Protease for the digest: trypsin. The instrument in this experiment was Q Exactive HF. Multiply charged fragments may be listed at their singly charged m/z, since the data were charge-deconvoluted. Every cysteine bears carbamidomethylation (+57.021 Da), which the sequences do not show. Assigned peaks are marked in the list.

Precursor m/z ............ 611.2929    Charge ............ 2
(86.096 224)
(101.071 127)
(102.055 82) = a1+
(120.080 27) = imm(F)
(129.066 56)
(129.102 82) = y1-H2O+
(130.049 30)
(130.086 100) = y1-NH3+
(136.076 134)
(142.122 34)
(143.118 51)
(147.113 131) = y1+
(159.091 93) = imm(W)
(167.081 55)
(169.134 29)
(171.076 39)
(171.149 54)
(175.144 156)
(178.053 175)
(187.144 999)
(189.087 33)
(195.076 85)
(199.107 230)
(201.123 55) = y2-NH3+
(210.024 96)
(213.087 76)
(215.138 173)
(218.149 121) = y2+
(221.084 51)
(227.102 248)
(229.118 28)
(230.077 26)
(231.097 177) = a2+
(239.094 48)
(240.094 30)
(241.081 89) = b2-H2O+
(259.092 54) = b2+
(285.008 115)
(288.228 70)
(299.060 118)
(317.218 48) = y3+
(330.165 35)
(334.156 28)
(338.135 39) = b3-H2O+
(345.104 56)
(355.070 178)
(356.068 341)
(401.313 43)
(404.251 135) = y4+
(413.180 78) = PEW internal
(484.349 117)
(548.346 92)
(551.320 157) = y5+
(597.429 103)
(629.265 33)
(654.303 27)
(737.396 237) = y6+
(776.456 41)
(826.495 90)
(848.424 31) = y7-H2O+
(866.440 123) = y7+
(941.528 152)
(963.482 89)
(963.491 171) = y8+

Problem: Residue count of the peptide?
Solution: Length: 10 residues.

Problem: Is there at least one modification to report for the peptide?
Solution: No, none.

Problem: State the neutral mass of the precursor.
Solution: Mass (neutral) 1220.571 Da, computed as (m/z − 1.00728) × 2.

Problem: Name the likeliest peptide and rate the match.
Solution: EEPEWFSVAK - 0.99

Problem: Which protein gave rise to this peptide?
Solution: Acrosomal protein KIAA1210 (Kiaa1210, E9Q0C6), residues 1614 to 1623.

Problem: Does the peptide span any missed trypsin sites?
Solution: There are none.

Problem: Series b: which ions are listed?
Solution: b2.